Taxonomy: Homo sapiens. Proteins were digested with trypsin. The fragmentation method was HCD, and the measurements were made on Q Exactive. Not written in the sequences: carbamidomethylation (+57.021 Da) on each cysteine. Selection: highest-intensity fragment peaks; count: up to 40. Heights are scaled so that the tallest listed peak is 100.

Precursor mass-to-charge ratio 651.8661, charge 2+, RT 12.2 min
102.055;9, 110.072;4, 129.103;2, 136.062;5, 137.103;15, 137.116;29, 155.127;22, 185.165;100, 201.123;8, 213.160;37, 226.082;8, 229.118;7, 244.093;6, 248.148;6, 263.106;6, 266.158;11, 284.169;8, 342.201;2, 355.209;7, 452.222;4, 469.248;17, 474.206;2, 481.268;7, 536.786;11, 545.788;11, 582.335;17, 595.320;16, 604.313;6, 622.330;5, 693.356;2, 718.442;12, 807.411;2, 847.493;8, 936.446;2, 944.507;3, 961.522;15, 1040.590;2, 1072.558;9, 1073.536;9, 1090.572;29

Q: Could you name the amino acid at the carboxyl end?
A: Lysine [K].

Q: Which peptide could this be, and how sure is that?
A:
1) IVENEK[+8.0142]INAEK[+8.0142]	99%

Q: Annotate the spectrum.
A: {"185.165": "a2", "213.160": "b2", "137.116": "y1-H2O", "1090.572": "y9", "155.127": "y1", "582.335": "y5", "469.248": "y4", "595.320": "y10++", "961.522": "y8", "718.442": "y6", "266.158": "y2-H2O", "536.786": "y9-H2O++", "545.788": "y9++", "1073.536": "y9-NH3", "102.055": "E immonium", "1072.558": "y9-H2O", "847.493": "y7", "284.169": "y2", "226.082": "int(EN-H2O)", "201.123": "int(VE-CO)", "481.268": "y8++", "229.118": "int(VE)", "355.209": "y3", "244.093": "int(EN)", "452.222": "y4-NH3", "944.507": "y8-NH3", "342.201": "b3"}

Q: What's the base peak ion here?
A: m/z 185.165 is labelled a2, which refers to the first 2 residues (IV), charge 1+, minus CO.

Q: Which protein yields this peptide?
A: Protein dpy-30 homolog (DPY30, Q9C005), residues 30 to 40.